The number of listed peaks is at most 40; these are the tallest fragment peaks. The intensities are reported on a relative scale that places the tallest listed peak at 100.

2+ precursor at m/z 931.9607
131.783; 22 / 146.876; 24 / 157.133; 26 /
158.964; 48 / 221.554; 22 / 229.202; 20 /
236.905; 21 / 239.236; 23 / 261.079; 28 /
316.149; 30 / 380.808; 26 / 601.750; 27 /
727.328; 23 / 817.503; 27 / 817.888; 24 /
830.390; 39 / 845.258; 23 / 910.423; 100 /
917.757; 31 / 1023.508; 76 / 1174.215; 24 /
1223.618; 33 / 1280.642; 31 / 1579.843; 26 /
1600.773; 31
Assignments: {"157.133": "a2", "316.149": "int(DVT)", "727.328": "b8", "910.423": "y8", "1023.508": "y9", "1223.618": "y11", "1280.642": "y12"}
Best hit: AIDPDAGSIIFEGSDVTR (90%)
PTMs: none; Molecular formula: C80H127N21O30; Monoisotopic mass: 1861.9058 Da; Precursor error: +0.6 ppm; Protein: Peptide/opine/nickel ABC uptake transporter, ATP-binding protein (appF, A0A060HRQ3); Location: 69-86; Taxon: Nitrososphaera viennensis; Measured neutral mass: 1861.907 Da; Residues the ladder does not order: A1-A6, F11-R18

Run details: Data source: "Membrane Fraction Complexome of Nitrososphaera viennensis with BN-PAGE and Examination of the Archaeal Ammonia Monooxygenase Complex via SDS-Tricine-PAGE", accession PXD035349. Organism of origin: Nitrososphaera viennensis EN76. Conditions of this sample: strain: EN76; material: membrane fraction; medium: freshwater medium with ammonium chloride and pyruvate; setting: continuous bioreactor culture; extract: n-dodecyl-beta-D-maltoside solubilised membrane proteins, gel bands. The proteins underwent trypsin digestion. Analysis was carried out on Q Exactive HF. Note that fragments of known charge are reported as if singly charged.